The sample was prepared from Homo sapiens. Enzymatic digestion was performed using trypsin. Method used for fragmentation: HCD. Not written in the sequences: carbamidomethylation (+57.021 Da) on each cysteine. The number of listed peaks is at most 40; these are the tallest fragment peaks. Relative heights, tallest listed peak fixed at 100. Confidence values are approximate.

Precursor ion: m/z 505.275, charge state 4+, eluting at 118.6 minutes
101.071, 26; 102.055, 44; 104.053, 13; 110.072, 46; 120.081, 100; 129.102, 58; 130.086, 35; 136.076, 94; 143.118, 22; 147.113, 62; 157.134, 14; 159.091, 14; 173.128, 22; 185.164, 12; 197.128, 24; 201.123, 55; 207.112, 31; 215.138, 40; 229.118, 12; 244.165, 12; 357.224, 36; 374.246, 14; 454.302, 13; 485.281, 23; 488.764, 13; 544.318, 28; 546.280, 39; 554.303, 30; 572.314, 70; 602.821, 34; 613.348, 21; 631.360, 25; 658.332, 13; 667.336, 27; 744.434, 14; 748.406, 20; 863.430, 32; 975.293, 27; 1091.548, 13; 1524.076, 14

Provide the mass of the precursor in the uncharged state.
2017.071 Da, calculated as (m/z − 1.00728) × 4.

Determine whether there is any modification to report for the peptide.
No modifications to list.

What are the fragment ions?
ion	m/z
y_1	147.113
y_6	748.406
y_7	863.430
y_8++	488.764
y_9	1091.548
y_9++	546.280
y_10++	602.821
y_11++	667.336
b_3	357.224
b_4	485.281
b_5	572.314
y_1-H2O	129.102
y_1-NH3	130.086
y_11-H2O++	658.332
b_5-H2O	554.303
a_5	544.318
Q immonium	101.071
E immonium	102.055
M immonium	104.053

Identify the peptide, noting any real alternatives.
RTVQSLEIDLDSMRNLK, probability 0.99

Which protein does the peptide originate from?
Keratin, type I cytoskeletal 18 (KRT18, P05783), residues 301 to 317.

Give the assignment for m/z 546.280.
m/z 546.280 corresponds to y_9++, i.e. the last 9 residues (DLDSMRNLK), charge 2+.

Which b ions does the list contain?
b3, b4 and b5.

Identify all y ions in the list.
y1, y6, y7, y8, y9, y10 and y11.